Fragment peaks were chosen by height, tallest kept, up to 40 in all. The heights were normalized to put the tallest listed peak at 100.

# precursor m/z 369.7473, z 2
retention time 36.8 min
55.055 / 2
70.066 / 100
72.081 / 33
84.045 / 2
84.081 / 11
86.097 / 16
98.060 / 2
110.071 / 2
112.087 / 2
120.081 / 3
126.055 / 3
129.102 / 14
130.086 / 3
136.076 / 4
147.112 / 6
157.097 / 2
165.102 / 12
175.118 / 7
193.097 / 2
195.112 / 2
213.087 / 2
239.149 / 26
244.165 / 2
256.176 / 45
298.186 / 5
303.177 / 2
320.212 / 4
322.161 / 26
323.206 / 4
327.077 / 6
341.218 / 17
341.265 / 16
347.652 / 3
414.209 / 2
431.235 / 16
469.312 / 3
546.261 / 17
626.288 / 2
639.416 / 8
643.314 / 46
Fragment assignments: [(70.066, "immonium P"), (72.081, "immonium V"), (84.081, "immonium K-NH3"), (86.097, "immonium L/I"), (129.102, "a2"), (130.086, "y1-NH3"), (147.112, "y1"), (157.097, "b2"), (195.112, "PP internal"), (244.165, "y2"), (320.212, "y6++"), (323.206, "y3-H2O"), (341.218, "y3"), (469.312, "y4"), (639.416, "y6")]
Matches:
1. VGIKPPK: 99%
Chemical formula: C35H63N9O8
Calculated monoisotopic mass: 737.4800 Da
Precursor error: +0.1 ppm
Organism: Saccharomyces cerevisiae
Neutral mass: 737.480 Da
Residues the ladder does not order: none

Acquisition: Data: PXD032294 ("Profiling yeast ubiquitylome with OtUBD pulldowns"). The analysed material came from Saccharomyces cerevisiae. Experimental condition: material: whole cell lysate, affinity pulldown eluate; medium: YPD; time: mid-exponential phase. For digestion, trypsin was used. Spectra from Q Exactive.